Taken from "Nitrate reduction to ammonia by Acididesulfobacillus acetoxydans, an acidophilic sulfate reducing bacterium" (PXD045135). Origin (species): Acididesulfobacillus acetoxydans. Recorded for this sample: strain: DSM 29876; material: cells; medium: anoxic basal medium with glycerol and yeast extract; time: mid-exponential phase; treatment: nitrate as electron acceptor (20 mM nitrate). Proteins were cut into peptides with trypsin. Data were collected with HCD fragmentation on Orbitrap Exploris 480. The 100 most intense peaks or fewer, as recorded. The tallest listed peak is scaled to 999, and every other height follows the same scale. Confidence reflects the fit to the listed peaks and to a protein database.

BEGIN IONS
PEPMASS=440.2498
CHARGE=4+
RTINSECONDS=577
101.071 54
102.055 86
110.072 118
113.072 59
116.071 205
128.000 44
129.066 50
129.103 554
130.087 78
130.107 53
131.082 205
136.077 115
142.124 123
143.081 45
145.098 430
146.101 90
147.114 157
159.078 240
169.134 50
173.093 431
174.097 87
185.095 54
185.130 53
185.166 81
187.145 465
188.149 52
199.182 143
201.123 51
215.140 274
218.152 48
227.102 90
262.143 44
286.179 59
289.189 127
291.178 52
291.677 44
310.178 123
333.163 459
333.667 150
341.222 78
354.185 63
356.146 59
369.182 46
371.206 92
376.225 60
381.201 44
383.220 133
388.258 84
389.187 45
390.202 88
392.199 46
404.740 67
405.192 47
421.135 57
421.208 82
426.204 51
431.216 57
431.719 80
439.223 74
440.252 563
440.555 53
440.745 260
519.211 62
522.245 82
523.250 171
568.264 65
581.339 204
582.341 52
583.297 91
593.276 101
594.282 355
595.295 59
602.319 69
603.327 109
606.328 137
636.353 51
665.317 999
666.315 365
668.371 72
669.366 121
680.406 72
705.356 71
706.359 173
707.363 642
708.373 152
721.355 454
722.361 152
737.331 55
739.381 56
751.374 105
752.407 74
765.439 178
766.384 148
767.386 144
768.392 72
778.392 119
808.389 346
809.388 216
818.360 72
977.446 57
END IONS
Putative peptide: LLNQRPSPSPSPLHSK, probability 90%
Explained intensity: 19%; Bonds covered: 6 of 15; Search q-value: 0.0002; Source protein: HTH ArsR-type DNA-binding domain protein (DEACI_1994, A0A8S0WPY1); Protein positions: 100-115; Organism: Acididesulfobacillus acetoxydans; Residues the ladder does not order: L1-N3, Q4-S9, P12-L13, H14-S15
Labelled peaks:
ion	m/z
p^4	440.252
y1-H2O	129.103
y5	581.339
y7	765.439
y1	147.114
a2	199.182
y7^2	383.220
imm H	110.072
y3	371.206
y1-NH3	130.087
b3	341.222
y6	668.371
y3-NH3	354.185
imm Q	101.071
y1-H2O 13C	130.107
y5^2	291.178
y5 13C	582.341
y12-H2O^2	636.353